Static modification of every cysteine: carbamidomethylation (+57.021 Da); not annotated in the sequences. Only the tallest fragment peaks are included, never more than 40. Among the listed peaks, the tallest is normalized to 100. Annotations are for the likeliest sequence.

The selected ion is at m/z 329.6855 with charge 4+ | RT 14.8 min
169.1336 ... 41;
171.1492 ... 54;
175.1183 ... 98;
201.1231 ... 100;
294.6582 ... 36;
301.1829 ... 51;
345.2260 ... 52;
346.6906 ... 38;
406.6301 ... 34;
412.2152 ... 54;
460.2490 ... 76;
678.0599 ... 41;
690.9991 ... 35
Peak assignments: y1 +R 175.1183, y3 +IG 345.2260, b2 +SI 201.1231
Putative peptide: SIAEDITQLIGR [90%]
Modifications: none; Chemical formula: C56H98N16O20; Theoretical neutral mass: 1314.7143 Da; Error: -1.1 ppm; Share of listed intensity explained: 35%; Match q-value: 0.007; From protein: O-acetylserine sulfhydrylase (cysK1, P9WP55); Residues: 2-13; Observed mass: 1314.713 Da; Order not shown by the fragments: S1-I2, A3-L9, I10-G11

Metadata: Organism: Mycobacterium tuberculosis. The sample: material: cells; medium: Middlebrook 7H9 with OADC; extract: whole-cell lysate, in-gel trypsin digest. Digestion of the proteins employed trypsin. Measurements were performed with Q Exactive as the instrument.